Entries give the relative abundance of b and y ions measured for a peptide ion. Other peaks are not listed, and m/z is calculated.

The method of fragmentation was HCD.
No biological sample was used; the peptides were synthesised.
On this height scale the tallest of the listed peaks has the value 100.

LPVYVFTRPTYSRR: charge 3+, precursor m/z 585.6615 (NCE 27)
[175.119,17] <y1>
[211.144,26] <b2>
[310.213,12] <b3>
[468.262,2] <y7^2>
[473.276,5] <b4>
[518.786,7] <y8^2>
[572.344,2] <b5>
[592.320,38] <y9^2>
[641.854,43] <y10^2>
[723.386,100] <y11^2>
[772.920,67] <y12^2>
[779.416,2] <y6>
[790.933,5] <b13^2>
[821.447,31] <y13^2>

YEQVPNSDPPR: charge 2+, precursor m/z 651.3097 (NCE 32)
[175.119,7] <y1>
[272.172,1] <y2>
[293.113,21] <b2>
[369.224,100] <y3>
[391.693,9] <y7^2>
[421.172,50] <b3>
[520.240,6] <b4>
[571.283,2] <y5>
[685.326,3] <y6>
[782.379,94] <y7>
[881.448,10] <y8>
[1009.506,7] <y9>

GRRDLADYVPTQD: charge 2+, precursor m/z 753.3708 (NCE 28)
[262.103,11] <y2>
[363.151,4] <y3>
[370.231,2] <b3>
[392.707,13] <b7^2>
[460.204,100] <y4>
[474.238,7] <b8^2>
[485.258,6] <b4>
[523.773,21] <b9^2>
[559.272,6] <y5>
[572.299,6] <b10^2>
[622.823,9] <b11^2>
[669.379,2] <b6>
[686.852,34] <b12^2>
[722.336,13] <y6>
[784.406,42] <b7>
[947.469,4] <b8>
[1046.538,26] <b9>

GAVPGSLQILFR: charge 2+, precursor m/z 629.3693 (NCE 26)
[228.134,5] <b3>
[322.187,2] <y2>
[435.271,1] <y3>
[515.806,100] <y9^2>
[548.355,2] <y4>
[565.340,5] <y10^2>
[676.414,3] <y5>
[789.498,2] <y6>
[876.530,2] <y7>
[933.552,4] <y8>
[1030.604,25] <y9>

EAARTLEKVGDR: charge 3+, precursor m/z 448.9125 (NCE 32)
[175.119,34] <y1>
[201.087,7] <b2>
[223.622,4] <y4^2>
[272.124,1] <b3>
[287.669,11] <y5^2>
[290.146,2] <y2>
[347.167,80] <y3>
[352.190,1] <y6^2>
[408.732,2] <y7^2>
[428.225,5] <b4>
[446.236,100] <y4>
[459.256,2] <y8^2>
[499.785,6] <b9^2>
[529.273,6] <b5>
[537.307,2] <y9^2>
[572.825,31] <y10^2>
[574.331,33] <y5>
[585.809,1] <b11^2>
[608.344,29] <y11^2>
[642.357,13] <b6>
[703.373,15] <y6>
[771.400,32] <b7>
[816.457,2] <y7>
[899.495,11] <b8>
[917.505,1] <y8>

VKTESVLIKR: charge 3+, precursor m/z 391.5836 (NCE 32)
[175.119,87] <y1>
[208.653,3] <y3^2>
[228.171,7] <b2>
[265.195,10] <y4^2>
[303.214,46] <y2>
[314.729,4] <y5^2>
[358.245,11] <y6^2>
[416.298,76] <y3>
[422.766,6] <y7^2>
[473.290,16] <y8^2>
[529.382,81] <y4>
[537.338,13] <y9^2>
[545.293,10] <b5>
[628.450,22] <y5>
[644.361,4] <b6>
[715.482,100] <y6>
[844.525,29] <y7>
[945.573,29] <y8>

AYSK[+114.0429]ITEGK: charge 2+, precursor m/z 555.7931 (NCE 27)
[147.113,8] <y1>
[204.134,20] <y2>
[235.108,20] <b2>
[322.140,4] <b3>
[333.177,10] <y3>
[395.227,3] <y6^2>
[434.225,20] <y4>
[438.743,39] <y7^2>
[520.275,21] <y8^2>
[547.309,33] <y5>
[677.362,10] <b5>
[778.409,3] <b6>
[789.446,16] <y6>
[876.479,100] <y7>
[907.452,9] <b7>
[964.473,3] <b8>
[1039.542,3] <y8>

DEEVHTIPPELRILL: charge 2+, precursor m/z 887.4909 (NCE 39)
[132.102,1] <y1>
[245.077,41] <b2>
[245.186,2] <y2>
[374.119,37] <b3>
[473.188,6] <b4>
[514.371,8] <y4>
[610.247,19] <b5>
[627.455,28] <y5>
[711.294,15] <b6>
[756.498,2] <y6>
[824.378,2] <b7>
[853.551,10] <y7>
[950.603,100] <y8>
[1063.687,17] <y9>
[1164.735,20] <y10>
[1301.794,7] <y11>

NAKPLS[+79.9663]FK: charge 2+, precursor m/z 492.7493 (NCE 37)
[147.113,100] <y1>
[186.087,50] <b2>
[294.181,24] <y2>
[314.182,11] <b3>
[336.162,4] <y5^2>
[411.235,8] <b4>
[524.319,6] <b5>
[671.316,21] <y5>

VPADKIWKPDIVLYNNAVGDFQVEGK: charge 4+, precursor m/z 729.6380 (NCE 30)
[147.113,6] <y1>
[197.128,6] <b2>
[204.134,9] <y2>
[268.166,2] <b3>
[333.177,10] <y3>
[383.193,2] <b4>
[432.245,11] <y4>
[489.748,5] <y9^2>
[492.626,1] <b13^3>
[511.287,2] <b5>
[518.303,1] <b9^2>
[560.304,4] <y5>
[584.994,4] <b15^3>
[623.009,17] <b16^3>
[624.372,10] <b6>
[632.358,8] <b11^2>
[646.688,6] <b17^3>
[681.893,10] <b12^2>
[707.372,15] <y6>
[738.435,25] <b13^2>
[810.451,9] <b7>
[819.966,16] <b14^2>
[822.399,9] <y7>
[876.988,27] <b15^2>
[879.421,100] <y8>
[934.009,20] <b16^2>
[938.546,5] <b8>
[969.528,17] <b17^2>
[978.489,41] <y9>
[989.499,2] <y18^2>
[1049.526,4] <y10>
[1263.710,2] <b11>

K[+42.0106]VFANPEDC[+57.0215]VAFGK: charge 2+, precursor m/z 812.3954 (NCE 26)
[147.113,1] <y1>
[204.134,12] <y2>
[270.181,49] <b2>
[351.203,13] <y3>
[417.250,31] <b3>
[422.240,14] <y4>
[488.287,12] <b4>
[511.734,3] <y9^2>
[521.308,3] <y5>
[568.756,4] <y10^2>
[602.330,18] <b5>
[677.808,5] <y12^2>
[681.339,9] <y6>
[796.366,6] <y7>
[925.408,4] <y8>
[943.452,1] <b8>
[1022.461,100] <y9>
[1103.483,1] <b9>
[1136.504,38] <y10>
[1202.551,2] <b10>
[1207.541,28] <y11>
[1273.588,3] <b11>
[1354.610,64] <y12>
[1420.657,1] <b12>
[1453.678,4] <y13>

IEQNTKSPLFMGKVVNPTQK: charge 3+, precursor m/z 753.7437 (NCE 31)
[147.113,91] <y1>
[243.134,65] <b2>
[275.171,35] <y2>
[371.193,35] <b3>
[376.219,15] <y3>
[449.735,15] <b8^2>
[457.277,15] <y8^2>
[473.272,100] <y4>
[485.235,9] <b4>
[485.788,26] <y9^2>
[551.308,24] <y10^2>
[587.315,71] <y5>
[624.842,21] <y11^2>
[681.384,9] <y12^2>
[686.383,82] <y6>
[714.378,15] <b6>
[729.911,35] <y13^2>
[773.427,56] <y14^2>
[785.452,88] <y7>
[787.424,29] <b14^2>
[801.410,32] <b7>
[836.958,15] <b15^2>
[837.474,29] <y15^2>
[887.998,24] <y16^2>
[893.980,24] <b16^2>
[898.463,9] <b8>
[913.547,21] <y8>
[945.019,26] <y17^2>
[970.568,82] <y9>
[1009.049,12] <y18^2>
[1011.547,29] <b9>
[1073.570,21] <y19^2>
[1101.609,35] <y10>
[1158.615,32] <b10>
[1248.677,15] <y11>
[1289.656,12] <b11>
[1458.814,12] <y13>